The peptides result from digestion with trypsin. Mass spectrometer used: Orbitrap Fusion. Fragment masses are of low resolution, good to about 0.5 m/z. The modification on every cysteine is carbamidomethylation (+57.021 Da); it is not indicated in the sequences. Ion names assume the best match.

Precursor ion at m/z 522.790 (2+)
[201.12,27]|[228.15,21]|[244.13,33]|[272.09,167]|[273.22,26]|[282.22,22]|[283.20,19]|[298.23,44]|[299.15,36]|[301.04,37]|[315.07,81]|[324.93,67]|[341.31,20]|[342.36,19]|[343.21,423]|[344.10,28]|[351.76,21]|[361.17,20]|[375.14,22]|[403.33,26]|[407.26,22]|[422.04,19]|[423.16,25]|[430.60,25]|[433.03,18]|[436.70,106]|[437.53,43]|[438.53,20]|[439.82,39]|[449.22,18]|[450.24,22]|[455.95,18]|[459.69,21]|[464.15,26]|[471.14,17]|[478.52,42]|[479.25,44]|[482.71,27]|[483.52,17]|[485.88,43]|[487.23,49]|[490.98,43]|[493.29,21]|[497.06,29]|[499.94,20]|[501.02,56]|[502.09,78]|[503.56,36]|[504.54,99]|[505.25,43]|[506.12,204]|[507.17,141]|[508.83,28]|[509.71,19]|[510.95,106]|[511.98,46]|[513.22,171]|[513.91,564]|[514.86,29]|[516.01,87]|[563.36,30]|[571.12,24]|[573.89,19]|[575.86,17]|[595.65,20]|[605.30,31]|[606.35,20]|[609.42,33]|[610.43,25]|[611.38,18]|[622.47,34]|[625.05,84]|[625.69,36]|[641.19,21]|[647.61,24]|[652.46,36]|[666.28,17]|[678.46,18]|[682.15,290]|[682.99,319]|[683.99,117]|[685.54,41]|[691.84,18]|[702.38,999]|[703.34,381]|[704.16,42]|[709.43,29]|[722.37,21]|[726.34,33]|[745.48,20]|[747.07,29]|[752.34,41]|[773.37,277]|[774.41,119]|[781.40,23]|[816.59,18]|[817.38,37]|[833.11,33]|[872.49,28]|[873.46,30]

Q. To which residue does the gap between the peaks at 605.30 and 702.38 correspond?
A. With a residue mass of 97.05, proline (P) matches the gap of 97.08.

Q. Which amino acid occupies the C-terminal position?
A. K = lysine.

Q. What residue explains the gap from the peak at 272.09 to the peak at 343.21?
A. The step is 71.12; alanine (A) has residue mass 71.04 and matches it.

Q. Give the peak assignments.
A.
| m/z | ion |
|---|---|
| 244.13 | a3 |
| 272.09 | b3 |
| 315.07 | a4 |
| 343.21 | b4 |
| 361.17 | y3 |
| 436.70 | y8^2+ |
| 513.91 | p-18^2+ |
| 605.30 | y5 |
| 702.38 | y6 |
| 703.34 | y6 isotope |
| 773.37 | y7 |
| 774.41 | y7 isotope |
| 872.49 | y8 |

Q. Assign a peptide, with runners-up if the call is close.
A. GDVAPPFTLK
Probability: 0.99

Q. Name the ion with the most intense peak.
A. The identity of the m/z 702.38 peak is y6: the last 6 residues (PPFTLK), charge 1+.

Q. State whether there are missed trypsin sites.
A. No.

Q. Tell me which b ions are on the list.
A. b3 and b4.